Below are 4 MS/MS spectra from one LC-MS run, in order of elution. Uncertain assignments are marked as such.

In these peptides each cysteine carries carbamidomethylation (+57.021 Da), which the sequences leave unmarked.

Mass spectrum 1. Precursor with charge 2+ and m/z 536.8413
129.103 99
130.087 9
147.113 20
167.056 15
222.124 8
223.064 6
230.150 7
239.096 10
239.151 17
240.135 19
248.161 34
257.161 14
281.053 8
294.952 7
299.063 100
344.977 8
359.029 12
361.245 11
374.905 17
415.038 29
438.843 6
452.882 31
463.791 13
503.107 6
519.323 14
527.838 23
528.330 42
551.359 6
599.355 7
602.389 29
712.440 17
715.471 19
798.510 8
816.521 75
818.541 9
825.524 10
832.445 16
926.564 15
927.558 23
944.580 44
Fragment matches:
- y1 +K, 147.113
- y2 +T, 248.161
- y3 +L, 361.245
- y6 +GAL, 602.389
- y7 +I, 715.471
- y8 +T, 816.521
- y9 +Q, 944.580
- b2 +KQ, 257.161
- b6, 599.355
- b7 +L, 712.440
- b8 +L, 825.524
- b9 +T, 926.564
- b9 2+, 463.791
- y1-H2O, 129.103
- y1-NH3, 130.087
- y2-H2O, 230.150
- y8-H2O, 798.510
- y9-NH3, 927.558
- b2-H2O, 239.151
- b2-NH3, 240.135
- parent-H2O 2+, 527.838
- parent-NH3 2+, 528.330
Candidates, best first:
1. KQTIGALLTK, 0.99
Formula: C48H89N13O14
Precursor mass error: +2.7 ppm
Explained intensity: 64%
Organism: Homo sapiens
Residues the ladder does not order: G5-A6

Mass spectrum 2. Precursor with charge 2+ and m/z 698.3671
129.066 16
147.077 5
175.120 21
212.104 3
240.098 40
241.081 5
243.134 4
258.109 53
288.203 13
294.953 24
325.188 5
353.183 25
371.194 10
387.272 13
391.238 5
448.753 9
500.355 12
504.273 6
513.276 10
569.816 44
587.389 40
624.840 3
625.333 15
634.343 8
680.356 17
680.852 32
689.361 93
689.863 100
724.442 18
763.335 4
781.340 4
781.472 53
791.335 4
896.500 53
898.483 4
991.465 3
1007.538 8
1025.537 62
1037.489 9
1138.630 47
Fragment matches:
- y1 +R, 175.120
- y2 +I, 288.203
- y3 +V, 387.272
- y4 +L, 500.355
- y5 +S, 587.389
- y6 +H, 724.442
- y7 +G, 781.472
- y7 2+, 391.238
- y8 +D, 896.500
- y8 2+, 448.753
- y9 +E, 1025.537
- y9 2+, 513.276
- y10 +L, 1138.630
- y10 2+, 569.816
- y11 2+ +Q(deam), 634.343
- b2 +QQ(deam), 258.109
- b3 +L, 371.194
- y9-H2O, 1007.538
- y9-H2O 2+, 504.273
- y11-H2O 2+, 625.333
- b2-H2O, 240.098
- b2-NH3, 241.081
- b3-H2O, 353.183
- b7-H2O, 791.335
- parent-H2O 2+, 689.361
- parent-NH3 2+, 689.863
- internal-Q(deam)L, 243.134
Candidates, best first:
1. QQ(deam)LEDGHSLVIR, 0.75
2. Q(deam)QLEDGHSLVIR, 0.20
Positional isomers that this scan does not fully resolve.
Organism: Homo sapiens

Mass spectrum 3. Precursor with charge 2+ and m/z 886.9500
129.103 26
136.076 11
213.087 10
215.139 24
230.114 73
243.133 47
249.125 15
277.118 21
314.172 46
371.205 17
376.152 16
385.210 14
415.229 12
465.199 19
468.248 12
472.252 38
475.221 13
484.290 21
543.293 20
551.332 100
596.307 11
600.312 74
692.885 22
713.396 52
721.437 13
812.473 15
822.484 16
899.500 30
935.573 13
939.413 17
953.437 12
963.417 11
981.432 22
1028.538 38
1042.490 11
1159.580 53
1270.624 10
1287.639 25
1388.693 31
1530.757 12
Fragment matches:
- y2 +PN, 230.114
- y4 +GK, 415.229
- y5 +G, 472.252
- y6 +A, 543.293
- y7 +G, 600.312
- y8 +L, 713.396
- y10 +SV, 899.500
- y11 +E, 1028.538
- y12 +M, 1159.580
- y13 +Q, 1287.639
- y14 +T, 1388.693
- y16 +AA, 1530.757
- b2 +IE, 243.133
- b3 +A, 314.172
- b4 +A, 385.210
- y2-NH3, 213.087
- y13-NH3, 1270.624
- b5-H2O, 468.248
- b6-H2O, 596.307
- b10-H2O, 1042.490
- a2, 215.139
Candidates, best first:
1. IEAATQMESVLGAGGKPN, 0.99
Formula: C74H125N21O27S
Precursor mass error: +4.5 ppm
Explained intensity: 62%
Organism: Homo sapiens
Residues the ladder does not order: I1-E2, S9-V10, G15-K16, P17-N18

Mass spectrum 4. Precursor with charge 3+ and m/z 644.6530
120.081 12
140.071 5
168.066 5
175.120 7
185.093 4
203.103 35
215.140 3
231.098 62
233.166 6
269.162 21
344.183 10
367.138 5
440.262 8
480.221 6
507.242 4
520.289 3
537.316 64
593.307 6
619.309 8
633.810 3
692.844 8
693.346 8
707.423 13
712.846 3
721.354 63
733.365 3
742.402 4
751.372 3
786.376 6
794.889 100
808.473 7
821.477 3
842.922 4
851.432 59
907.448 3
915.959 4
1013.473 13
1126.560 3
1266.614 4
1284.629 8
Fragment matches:
- y1 +R, 175.120
- y9 2+, 619.309
- y10 2+ +F, 692.844
- y11 2+ +G, 721.354
- y12 2+ +F, 794.889
- y13 2+ +I, 851.432
- y14 2+ +E, 915.959
- b2 +TE, 231.098
- b3 +I, 344.183
- y5-NH3, 742.402
- y11-NH3 2+, 712.846
- y12-NH3 2+, 786.376
- y13-NH3 2+, 842.922
- y14-NH3 2+, 907.448
- a2, 203.103
- immonium F, 120.081
- y10 2+ isotope, 693.346
Candidates, best first:
1. TEIFGFSNNYWELRR, 0.99
Formula: C89H126N24O25
Precursor mass error: +2.4 ppm
Explained intensity: 66%
Organism: Homo sapiens
Residues the ladder does not order: S7-R14

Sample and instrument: The sample was taken from Homo sapiens. Fragmentation was done with HCD.